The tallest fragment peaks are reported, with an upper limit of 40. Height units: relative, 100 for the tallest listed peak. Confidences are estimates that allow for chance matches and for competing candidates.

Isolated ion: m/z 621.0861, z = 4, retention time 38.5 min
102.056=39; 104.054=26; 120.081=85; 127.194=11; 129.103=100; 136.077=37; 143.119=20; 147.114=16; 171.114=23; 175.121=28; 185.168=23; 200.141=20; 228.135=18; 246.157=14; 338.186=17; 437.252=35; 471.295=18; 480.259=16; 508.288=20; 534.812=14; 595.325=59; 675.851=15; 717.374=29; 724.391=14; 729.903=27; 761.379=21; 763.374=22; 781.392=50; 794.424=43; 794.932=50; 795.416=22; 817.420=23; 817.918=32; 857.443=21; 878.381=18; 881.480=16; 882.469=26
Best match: VAKYNELLRIEEELGESAVYR
Assignment confidence: strong, 90%
Precursor mass error: +9.7 ppm
Protein: Enolase (eno, A0A8S0W6A8)
Protein's organism: Acididesulfobacillus acetoxydans
Neutral mass: 2480.315 Da
Residues the ladder does not order: V1-A2, K3-E12, G15-E16
Peaks accounted for: y5 = 595.325, y7 = 781.392, b13++ 13C = 794.932, b13++ = 794.424, imm. E = 102.056, imm. Y = 136.077, y3 = 437.252, y1 = 175.121, b12++ = 729.903, b2 = 171.114, y7-H2O = 763.374, y4 = 508.288, a2 = 143.119, y2 = 338.186

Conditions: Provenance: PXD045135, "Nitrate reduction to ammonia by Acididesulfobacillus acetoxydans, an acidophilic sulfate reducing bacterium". Sample species: Acididesulfobacillus acetoxydans. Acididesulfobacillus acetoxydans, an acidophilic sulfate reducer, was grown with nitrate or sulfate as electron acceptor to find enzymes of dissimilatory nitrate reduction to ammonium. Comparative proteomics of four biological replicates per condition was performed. The sample was digested using trypsin. Acquisition details: instrument Orbitrap Exploris 480, fragmentation HCD.